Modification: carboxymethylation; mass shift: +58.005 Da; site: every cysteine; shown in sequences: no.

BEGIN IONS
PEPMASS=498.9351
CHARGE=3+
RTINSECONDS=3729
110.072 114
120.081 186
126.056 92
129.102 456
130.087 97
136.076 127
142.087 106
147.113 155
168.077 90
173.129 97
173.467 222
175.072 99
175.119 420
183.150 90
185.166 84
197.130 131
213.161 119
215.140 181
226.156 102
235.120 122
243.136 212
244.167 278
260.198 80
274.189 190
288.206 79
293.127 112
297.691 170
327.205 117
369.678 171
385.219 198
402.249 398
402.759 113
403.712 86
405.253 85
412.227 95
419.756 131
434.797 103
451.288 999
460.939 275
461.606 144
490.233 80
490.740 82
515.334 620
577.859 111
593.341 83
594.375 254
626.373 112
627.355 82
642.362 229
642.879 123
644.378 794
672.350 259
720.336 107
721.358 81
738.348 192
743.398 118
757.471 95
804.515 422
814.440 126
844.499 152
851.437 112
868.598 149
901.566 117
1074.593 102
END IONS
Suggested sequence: not identified
Precursor neutral mass: 1493.783 Da

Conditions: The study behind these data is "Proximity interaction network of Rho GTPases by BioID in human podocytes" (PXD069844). The specimen is from Homo sapiens. The sample: material: immortalized podocytes, streptavidin pulldown; treatment: BioID bait Rac1; genotype: wild type. The protease used was trypsin. Mass spectrometer: Orbitrap Fusion.